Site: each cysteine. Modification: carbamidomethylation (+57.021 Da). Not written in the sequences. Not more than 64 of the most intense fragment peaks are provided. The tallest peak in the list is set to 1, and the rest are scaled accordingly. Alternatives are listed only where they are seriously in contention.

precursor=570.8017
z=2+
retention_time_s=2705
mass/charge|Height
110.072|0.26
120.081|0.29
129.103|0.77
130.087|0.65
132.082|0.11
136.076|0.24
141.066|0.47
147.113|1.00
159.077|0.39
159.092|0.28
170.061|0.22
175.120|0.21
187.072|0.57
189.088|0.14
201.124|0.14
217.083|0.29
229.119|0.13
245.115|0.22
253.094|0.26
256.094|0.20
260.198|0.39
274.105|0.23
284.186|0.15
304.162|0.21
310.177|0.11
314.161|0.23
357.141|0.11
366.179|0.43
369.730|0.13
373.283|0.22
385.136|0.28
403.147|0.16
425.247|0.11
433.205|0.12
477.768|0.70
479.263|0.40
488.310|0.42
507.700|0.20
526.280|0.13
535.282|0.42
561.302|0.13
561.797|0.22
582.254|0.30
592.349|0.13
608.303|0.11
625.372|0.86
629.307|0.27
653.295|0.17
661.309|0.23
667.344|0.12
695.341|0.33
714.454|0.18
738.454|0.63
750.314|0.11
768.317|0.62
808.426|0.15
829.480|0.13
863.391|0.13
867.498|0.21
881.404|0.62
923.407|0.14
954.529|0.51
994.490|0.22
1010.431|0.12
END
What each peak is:
- 147.113: y(1)
- 260.198: y(2)
- 373.283: y(3)
- 488.310: y(4)
- 625.372: y(5)
- 738.454: y(6)
- 369.730: y(6)^2
- 867.498: y(7)
- 954.529: y(8)
- 477.768: y(8)^2
- 535.282: y(9)^2
- 187.072: b(2)
- 274.105: b(3)
- 403.147: b(4)
- 653.295: b(6)
- 768.317: b(7)
- 881.404: b(8)
- 994.490: b(9)
- 129.103: y(1)-18
- 130.087: y(1)-17
- 425.247: y(7)-18^2
- 526.280: y(9)-18^2
- 256.094: b(3)-18
- 385.136: b(4)-18
- 750.314: b(7)-18
- 863.391: b(8)-18
- 159.077: a(2)
- 561.797: parent-18^2
- 189.088: SE-28 internal
- 201.124: DI-28 internal
- 217.083: SE internal
- 229.119: DI internal
- 253.094: HD internal
- 366.179: LHD internal
- 479.263: LHDI internal
- 110.072: immonium H
Best match: ADSELHDIIK, probability 99%
Theoretical neutral mass: 1139.5823 Da
Share of listed intensity explained: 70%
Cleavages seen: 9 of 9
Stretches of unproven order: none

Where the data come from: Derived from Homo sapiens. How were the ions fragmented? By HCD.